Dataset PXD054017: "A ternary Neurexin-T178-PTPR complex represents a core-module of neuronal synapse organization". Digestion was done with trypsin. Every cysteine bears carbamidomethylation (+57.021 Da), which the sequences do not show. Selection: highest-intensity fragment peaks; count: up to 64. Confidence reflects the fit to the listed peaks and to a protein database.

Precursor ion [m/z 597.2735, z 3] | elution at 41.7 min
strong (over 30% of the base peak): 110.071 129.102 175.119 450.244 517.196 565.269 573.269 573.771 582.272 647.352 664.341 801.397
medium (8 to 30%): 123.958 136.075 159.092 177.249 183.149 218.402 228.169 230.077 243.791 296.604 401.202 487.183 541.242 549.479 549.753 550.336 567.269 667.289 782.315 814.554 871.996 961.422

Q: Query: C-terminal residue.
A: Arginine, i.e. R.

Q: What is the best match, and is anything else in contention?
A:
1) KVNDGEWCHVDFQR [0.99]

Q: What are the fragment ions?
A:
y4	565.269
imm(H)	110.071
y5	664.341
y3	450.244
y6	801.397
y1	175.119
imm(W)	159.092
y7	961.422
y10²⁺	667.289
internal ND	230.077
y6²⁺	401.202
b2	228.169